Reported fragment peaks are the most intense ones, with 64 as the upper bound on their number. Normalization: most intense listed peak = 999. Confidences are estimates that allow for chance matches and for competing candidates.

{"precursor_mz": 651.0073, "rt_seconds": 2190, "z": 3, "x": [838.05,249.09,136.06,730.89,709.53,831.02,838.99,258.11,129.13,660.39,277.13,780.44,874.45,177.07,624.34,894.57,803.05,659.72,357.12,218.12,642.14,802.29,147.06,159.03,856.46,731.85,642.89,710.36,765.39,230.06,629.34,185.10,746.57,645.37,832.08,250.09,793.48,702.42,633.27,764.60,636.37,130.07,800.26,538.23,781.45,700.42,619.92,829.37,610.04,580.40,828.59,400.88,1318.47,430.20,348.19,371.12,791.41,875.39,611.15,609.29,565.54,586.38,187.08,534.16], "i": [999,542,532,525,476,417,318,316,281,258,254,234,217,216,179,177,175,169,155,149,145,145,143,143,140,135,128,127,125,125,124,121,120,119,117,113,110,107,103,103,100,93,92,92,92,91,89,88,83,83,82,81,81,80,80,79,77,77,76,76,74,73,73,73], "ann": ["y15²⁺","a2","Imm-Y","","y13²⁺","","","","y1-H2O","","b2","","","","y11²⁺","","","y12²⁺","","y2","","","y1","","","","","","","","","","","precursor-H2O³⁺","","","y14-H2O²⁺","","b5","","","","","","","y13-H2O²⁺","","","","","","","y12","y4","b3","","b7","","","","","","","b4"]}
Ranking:
1) YLAE[Carbamidomethyl]VASDDEKKDVIAK (highly likely)
PTMs: carbamidomethylation on E4
Molecular formula: C85H139N21O31
Calculated monoisotopic mass: 1949.9946 Da
Error: +2.8 ppm
Residues whose order the peaks leave open: Y1-L2, D8-D13, V14-I15

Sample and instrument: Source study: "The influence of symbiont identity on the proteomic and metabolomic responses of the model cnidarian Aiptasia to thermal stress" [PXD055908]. The sample analysed here came from Exaiptasia diaphana. The sample was digested using trypsin. MS2 spectra: HCD, acquired on Orbitrap Fusion Lumos. Fragments were measured at unit resolution, so match them within 0.5 m/z.